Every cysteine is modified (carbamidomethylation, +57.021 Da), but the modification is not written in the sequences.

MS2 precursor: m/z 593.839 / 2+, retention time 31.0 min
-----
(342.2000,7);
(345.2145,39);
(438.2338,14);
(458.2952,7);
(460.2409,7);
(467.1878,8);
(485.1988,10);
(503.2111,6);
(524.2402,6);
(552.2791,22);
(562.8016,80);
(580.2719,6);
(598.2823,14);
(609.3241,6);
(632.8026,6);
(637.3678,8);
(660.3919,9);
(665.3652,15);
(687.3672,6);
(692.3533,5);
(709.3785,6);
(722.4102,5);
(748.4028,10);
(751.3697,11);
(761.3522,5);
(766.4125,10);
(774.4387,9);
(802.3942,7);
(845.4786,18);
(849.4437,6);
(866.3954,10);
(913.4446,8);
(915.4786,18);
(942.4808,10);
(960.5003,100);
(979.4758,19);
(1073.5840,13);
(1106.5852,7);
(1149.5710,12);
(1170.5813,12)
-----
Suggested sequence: LIDANTTIPTK
Confidence: 0.99
Elemental formula: C52H91N13O18; Explained intensity: 37%; Bond coverage: 7 of 10; Protein match: Chaperone protein DnaK (dnaK, A0A3M7LBM4); Location: 405-415; Measured neutral mass: 1185.663 Da; Stretches of unproven order: P9-K11
Annotation:
342.2000 b3
345.2145 y3
458.2952 y4
660.3919 y6
774.4387 y7
845.4786 y8
942.4808 y9-H2O
960.5003 y9
1073.5840 y10

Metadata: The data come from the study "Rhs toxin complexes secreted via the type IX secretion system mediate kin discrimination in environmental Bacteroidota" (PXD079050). Species: Chryseobacterium nematophagum. Conditions of this sample: material: culture supernatant (secreted proteins); genotype: wild type; time: overnight culture; extract: TCA precipitation. Proteolytic enzyme: trypsin. The spectra were recorded on timsTOF HT.